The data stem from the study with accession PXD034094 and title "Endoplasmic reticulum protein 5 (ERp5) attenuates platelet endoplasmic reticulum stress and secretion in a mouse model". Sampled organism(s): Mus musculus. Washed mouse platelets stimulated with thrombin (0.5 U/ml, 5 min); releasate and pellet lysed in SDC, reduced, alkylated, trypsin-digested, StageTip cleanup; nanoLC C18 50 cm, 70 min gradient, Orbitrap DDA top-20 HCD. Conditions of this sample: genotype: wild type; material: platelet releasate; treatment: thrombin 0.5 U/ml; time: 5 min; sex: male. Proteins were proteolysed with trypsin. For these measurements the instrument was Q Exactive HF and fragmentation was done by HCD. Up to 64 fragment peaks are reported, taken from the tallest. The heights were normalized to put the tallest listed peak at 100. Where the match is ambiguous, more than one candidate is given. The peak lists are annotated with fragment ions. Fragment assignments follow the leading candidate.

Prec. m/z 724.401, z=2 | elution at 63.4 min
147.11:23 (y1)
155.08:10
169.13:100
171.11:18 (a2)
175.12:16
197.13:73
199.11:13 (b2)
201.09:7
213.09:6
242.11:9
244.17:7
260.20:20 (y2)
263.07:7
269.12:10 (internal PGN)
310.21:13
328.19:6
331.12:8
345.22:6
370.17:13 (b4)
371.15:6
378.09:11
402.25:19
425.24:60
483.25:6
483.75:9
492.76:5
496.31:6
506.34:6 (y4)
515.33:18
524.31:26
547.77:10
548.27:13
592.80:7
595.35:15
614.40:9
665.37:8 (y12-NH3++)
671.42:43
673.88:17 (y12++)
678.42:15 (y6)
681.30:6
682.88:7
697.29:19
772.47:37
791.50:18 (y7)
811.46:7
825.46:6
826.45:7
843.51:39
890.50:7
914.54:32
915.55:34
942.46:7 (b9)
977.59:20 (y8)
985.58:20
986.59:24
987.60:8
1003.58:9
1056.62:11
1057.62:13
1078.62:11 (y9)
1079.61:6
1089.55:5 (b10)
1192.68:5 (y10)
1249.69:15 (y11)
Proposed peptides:
  TPGNTWLTAFVLK (99%)
PTMs: none
Calculated mass: 1446.7871 Da
Intensity explained: 21%
Backbone bonds with an ion: 11 of 12
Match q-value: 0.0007
Neutral mass: 1446.787 Da
Peptide ends: one end was not made by the enzyme